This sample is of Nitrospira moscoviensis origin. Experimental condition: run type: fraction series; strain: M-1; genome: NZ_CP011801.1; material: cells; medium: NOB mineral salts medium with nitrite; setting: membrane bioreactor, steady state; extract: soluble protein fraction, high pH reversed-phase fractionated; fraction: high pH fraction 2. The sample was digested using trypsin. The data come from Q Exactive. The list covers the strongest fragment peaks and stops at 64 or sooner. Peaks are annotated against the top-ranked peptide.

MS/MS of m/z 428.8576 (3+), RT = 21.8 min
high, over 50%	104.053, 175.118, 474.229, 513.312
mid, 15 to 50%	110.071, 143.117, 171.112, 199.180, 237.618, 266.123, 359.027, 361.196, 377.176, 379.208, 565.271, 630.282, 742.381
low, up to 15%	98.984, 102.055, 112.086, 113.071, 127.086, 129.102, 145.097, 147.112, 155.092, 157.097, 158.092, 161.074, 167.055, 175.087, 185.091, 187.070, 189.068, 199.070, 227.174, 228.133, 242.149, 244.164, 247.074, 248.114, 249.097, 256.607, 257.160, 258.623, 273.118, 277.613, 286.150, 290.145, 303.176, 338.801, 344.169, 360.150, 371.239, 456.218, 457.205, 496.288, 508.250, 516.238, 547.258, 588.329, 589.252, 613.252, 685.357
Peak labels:
* 474.229 = y4
* 175.118 = y1
* 104.053 = immonium M
* 237.618 = y4++
* 266.123 = b2
* 110.071 = immonium H
* 377.176 = y3
* 565.271 = b5
* 361.196 = b3-H2O
* 379.208 = b3
* 249.097 = b2-NH3
* 158.092 = y1-NH3
* 102.055 = immonium E
* 589.252 = y5
* 161.074 = int GM-CO
* 290.145 = y2
* 456.218 = y4-H2O
* 185.091 = int PS
* 189.068 = int GM
* 508.250 = b4
* 457.205 = y4-NH3
* 547.258 = b5-H2O
* 112.086 = immonium R-NH3
* 248.114 = b2-H2O
* 360.150 = y3-NH3
* 247.074 = int MD
* 242.149 = int QL
* 273.118 = y2-NH3
* 157.097 = int PS-CO
* 187.070 = int EG
Ranked matches: {"HQLEGMDPSDR": "near certain, 99%"}
Modifications: none
Chemical formula: C51H81N17O20S
Theoretical neutral mass: 1283.5564 Da
Intensity explained: 57%
Backbone bonds with an ion: 9 of 10
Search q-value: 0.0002
Probable second peptide in the scan: LGGDPIQR/2 at m/z 428.24, with b2 171.112, b3 228.133, y2 303.176, y4 513.312, y6 685.357, y7 742.381